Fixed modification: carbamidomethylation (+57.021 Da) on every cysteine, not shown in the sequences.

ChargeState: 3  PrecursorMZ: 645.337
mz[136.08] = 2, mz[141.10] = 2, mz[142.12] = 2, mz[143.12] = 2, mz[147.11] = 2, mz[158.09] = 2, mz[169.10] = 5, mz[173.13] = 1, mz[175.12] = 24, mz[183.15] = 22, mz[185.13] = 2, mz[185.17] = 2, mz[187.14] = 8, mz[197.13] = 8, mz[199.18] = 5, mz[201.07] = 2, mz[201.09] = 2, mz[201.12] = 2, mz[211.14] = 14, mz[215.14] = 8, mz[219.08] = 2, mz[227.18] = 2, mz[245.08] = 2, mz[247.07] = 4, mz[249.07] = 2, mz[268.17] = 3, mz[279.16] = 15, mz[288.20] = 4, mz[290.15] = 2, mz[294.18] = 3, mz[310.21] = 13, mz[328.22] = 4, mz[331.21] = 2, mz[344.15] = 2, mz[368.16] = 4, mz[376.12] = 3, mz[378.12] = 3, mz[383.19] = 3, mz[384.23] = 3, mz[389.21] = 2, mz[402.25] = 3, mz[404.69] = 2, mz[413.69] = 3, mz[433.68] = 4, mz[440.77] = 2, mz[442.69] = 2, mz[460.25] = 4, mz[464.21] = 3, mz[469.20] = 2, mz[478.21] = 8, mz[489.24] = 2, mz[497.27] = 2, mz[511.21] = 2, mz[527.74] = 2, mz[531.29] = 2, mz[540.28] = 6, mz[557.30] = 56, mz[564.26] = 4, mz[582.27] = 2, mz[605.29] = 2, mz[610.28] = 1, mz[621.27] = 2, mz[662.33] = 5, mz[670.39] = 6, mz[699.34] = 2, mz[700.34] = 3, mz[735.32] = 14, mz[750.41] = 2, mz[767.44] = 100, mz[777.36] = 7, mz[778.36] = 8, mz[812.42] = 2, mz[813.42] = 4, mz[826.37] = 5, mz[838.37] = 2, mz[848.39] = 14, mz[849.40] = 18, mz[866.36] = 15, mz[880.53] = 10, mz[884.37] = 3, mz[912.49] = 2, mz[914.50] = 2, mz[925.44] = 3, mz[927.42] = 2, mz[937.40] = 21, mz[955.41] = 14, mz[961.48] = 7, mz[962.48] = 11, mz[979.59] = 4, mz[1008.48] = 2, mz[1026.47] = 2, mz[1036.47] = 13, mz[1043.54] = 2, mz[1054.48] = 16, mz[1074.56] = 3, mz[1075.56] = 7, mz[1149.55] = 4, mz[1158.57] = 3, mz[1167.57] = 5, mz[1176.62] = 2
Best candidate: EPAFHGNMAVLPLPAVDR [99%]
PTMs: none
Calculated monoisotopic mass: 1932.9880 Da
Intensity explained: 67%
Bonds covered: 11 of 17
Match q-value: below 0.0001
Observed mass: 1932.989 Da
Order not fixed by the main ion series: E1-H5, G6-M8
Fragment ions: {"y1": 175.12, "y2": 290.15, "y3": 389.21, "y4": 460.25, "y5": 557.30, "y5++": 279.16, "y6": 670.39, "y7": 767.44, "y7++": 384.23, "y8": 880.53, "y8++": 440.77, "y9": 979.59, "b5": 582.27, "b8": 884.37, "b8++": 442.69, "b9": 955.41, "b9++": 478.21, "b10": 1054.48, "b10++": 527.74, "b11": 1167.57, "y1-NH3": 158.09, "y5-NH3": 540.28, "y7-NH3": 750.41, "b5-H2O": 564.26, "b7-H2O": 735.32, "b7-H2O++": 368.16, "b8-H2O": 866.36, "b8-H2O++": 433.68, "b9-H2O": 937.40, "b9-H2O++": 469.20, "b10-H2O": 1036.47, "b11-H2O": 1149.55, "a9": 927.42, "internal-PA-CO": 141.10, "internal-PA": 169.10, "internal-LP-CO": 183.15, "internal-LP": 211.14, "internal-PAV": 268.17, "internal-VLP": 310.21, "internal-PAVD": 383.19}

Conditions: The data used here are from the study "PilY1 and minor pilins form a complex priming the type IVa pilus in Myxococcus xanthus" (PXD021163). Species sampled: Myxococcus xanthus DK 1622. Conditions of this sample: strain: DK1622 derivative. Proteins were proteolysed with trypsin. The spectra were recorded on Q Exactive.